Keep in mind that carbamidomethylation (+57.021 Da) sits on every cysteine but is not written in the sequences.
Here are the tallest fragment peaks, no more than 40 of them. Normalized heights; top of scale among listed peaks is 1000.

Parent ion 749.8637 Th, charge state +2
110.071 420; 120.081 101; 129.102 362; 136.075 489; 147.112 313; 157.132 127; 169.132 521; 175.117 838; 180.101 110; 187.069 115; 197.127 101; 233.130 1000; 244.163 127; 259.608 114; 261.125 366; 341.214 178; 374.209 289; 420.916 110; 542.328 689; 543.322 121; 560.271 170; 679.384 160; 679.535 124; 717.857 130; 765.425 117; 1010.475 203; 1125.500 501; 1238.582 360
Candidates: {"M[Oxidation]LLDSEDHPGQLK": "confident"}
PTMs: oxidation on M1
Monoisotopic mass: 1497.7133 Da
Intensity explained: 59%
Backbone bonds with an ion: 6 of 12
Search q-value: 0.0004
Source protein: Pyrroline-5-carboxylate reductase 2 (Pycr2, Q922Q4)
Species: Mus musculus
Measured neutral mass: 1497.713 Da
Stretches of unproven order: M1-L2, S5-D7, P9-L12
Labelled peaks:
mz,ion
147.112,y1
542.328,y5
679.384,y6
1010.475,y9
1125.500,y10
1238.582,y11
261.125,b2
374.209,b3
129.102,y1-H2O
197.127,b2-CH4SO
233.130,a2
717.857,p-CH4SO++
110.071,imm H

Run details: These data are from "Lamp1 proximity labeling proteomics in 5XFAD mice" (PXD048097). In terms of species, the sample is from Mus musculus. Recorded for this sample: treatment: proximity labeling with Lamp1 bait. The protein sample was treated with trypsin for digestion. Instrument = Q Exactive; fragmentation = HCD.